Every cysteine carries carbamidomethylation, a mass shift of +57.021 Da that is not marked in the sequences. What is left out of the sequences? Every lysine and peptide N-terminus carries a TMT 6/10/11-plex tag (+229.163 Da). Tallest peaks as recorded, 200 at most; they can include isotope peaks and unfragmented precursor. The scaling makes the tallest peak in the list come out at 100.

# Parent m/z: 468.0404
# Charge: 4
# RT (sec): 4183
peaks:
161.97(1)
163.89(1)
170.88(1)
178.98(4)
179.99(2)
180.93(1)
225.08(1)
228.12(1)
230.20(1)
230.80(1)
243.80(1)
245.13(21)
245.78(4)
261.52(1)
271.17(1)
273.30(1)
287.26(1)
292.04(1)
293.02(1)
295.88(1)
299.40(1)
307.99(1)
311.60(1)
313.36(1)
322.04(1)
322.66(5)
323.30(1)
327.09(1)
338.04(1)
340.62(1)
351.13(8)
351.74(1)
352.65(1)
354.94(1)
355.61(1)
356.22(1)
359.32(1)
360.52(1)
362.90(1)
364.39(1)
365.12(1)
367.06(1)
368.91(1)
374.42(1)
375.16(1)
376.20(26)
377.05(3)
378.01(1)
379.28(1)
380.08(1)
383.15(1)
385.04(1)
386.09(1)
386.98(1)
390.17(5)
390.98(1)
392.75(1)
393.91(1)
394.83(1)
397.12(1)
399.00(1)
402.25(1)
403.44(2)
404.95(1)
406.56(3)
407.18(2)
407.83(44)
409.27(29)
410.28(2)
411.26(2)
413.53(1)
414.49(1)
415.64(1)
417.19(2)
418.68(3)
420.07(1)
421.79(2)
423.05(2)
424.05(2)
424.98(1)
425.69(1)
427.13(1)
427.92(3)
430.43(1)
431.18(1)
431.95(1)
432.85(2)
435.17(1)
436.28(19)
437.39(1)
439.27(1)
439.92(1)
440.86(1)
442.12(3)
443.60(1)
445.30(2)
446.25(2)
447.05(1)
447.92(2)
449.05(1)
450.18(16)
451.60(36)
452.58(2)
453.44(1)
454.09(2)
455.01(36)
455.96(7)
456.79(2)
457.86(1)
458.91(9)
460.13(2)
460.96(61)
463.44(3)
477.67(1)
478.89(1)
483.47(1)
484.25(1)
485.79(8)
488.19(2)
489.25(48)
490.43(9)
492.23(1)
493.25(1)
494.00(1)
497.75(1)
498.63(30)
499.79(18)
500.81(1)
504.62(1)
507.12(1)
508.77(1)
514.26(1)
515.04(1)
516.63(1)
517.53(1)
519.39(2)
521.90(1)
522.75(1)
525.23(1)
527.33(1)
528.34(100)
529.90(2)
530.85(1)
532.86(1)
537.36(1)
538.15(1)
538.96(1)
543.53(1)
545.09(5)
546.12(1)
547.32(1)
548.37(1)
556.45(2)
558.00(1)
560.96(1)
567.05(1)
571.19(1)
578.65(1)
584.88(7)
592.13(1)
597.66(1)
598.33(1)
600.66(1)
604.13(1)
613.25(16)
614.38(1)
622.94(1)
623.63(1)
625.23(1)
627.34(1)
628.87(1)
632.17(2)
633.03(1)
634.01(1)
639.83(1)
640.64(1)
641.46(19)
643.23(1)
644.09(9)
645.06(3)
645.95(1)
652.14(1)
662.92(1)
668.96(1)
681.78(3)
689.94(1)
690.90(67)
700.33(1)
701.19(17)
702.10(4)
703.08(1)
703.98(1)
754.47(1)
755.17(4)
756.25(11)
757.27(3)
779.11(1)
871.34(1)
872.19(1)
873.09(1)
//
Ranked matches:
- MALVGLGVSHSVLK (prob. 99%)
Elemental formula: C79[13C]8H151N19[15N]2O21S | Error: +0.1 ppm | Backbone bonds with an ion: 9 of 13 | From protein: Cytochrome b-c1 complex subunit 2, mitochondrial (Uqcrc2, Q9DB77) | Location: 218-231 | Organism: Mus musculus
Identified fragments:
| m/z | ion |
|---|---|
| 245.13 | y2^2 |
| 376.20 | y1 |
| 377.05 | y1 M+1 |
| 407.83 | b6^2 |
| 409.27 | y10^3 |
| 436.28 | b7^2 |
| 450.18 | y6^2 |
| 485.79 | b8^2 |
| 489.25 | y2 |
| 490.43 | y2 M+1 |
| 528.34 | y8^2 |
| 545.09 | b3 |
| 546.12 | b3 M+1 |
| 584.88 | y9^2 |
| 613.25 | y10^2 |
| 641.46 | b11^2 |
| 644.09 | b4 |
| 645.06 | b4 M+1 |
| 690.90 | b12^2 |
| 701.19 | b5 |
| 702.10 | b5 M+1 |

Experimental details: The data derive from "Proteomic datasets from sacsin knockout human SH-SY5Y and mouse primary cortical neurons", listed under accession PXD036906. Species: Mus musculus. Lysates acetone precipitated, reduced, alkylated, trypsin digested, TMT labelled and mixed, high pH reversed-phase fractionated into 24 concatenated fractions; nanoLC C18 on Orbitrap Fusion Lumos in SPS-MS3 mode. The peptides come from proteins digested with trypsin. These are CID spectra. MS2 resolution: low (0.5 m/z tolerance).